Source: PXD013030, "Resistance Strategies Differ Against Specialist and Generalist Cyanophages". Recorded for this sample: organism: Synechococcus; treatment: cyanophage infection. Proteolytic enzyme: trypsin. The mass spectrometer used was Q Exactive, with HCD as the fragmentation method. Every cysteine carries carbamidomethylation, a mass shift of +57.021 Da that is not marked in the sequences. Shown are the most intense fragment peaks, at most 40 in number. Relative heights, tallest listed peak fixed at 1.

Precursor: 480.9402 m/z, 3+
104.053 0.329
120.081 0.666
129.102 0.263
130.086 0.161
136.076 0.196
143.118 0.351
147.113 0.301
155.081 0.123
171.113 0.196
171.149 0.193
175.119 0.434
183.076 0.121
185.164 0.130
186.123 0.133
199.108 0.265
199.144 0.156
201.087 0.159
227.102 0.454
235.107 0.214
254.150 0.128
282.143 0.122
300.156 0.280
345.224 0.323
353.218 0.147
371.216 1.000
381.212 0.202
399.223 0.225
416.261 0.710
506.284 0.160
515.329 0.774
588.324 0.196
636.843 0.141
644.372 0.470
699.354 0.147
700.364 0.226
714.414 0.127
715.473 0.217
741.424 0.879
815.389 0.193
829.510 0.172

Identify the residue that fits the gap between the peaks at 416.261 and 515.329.
The residue matching the gap of 99.068 is valine (V), residue mass 99.068.

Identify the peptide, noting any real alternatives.
EAVVVTTPEVAAVR 99%

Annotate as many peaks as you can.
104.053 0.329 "unassigned"
120.081 0.666 "unassigned"
129.102 0.263 "unassigned"
130.086 0.161 "unassigned"
136.076 0.196 "unassigned"
143.118 0.351 "internal AV-CO"
147.113 0.301 "unassigned"
155.081 0.123 "unassigned"
171.113 0.196 "internal AV"
171.149 0.193 "internal VV-CO"
175.119 0.434 "y1"
183.076 0.121 "b2-H2O"
185.164 0.130 "unassigned"
186.123 0.133 "unassigned"
199.108 0.265 "internal TP"
199.144 0.156 "internal VV"
201.087 0.159 "b2"
227.102 0.454 "internal PE"
235.107 0.214 "unassigned"
254.150 0.128 "unassigned"
282.143 0.122 "b3-H2O"
300.156 0.280 "b3"
345.224 0.323 "y3"
353.218 0.147 "unassigned"
371.216 1.000 "y7²⁺"
381.212 0.202 "b4-H2O"
399.223 0.225 "b4"
416.261 0.710 "y4"
506.284 0.160 "unassigned"
515.329 0.774 "y5"
588.324 0.196 "unassigned"
636.843 0.141 "unassigned"
644.372 0.470 "y6"
699.354 0.147 "unassigned"
700.364 0.226 "unassigned"
714.414 0.127 "unassigned"
715.473 0.217 "unassigned"
741.424 0.879 "y7"
815.389 0.193 "unassigned"
829.510 0.172 "unassigned"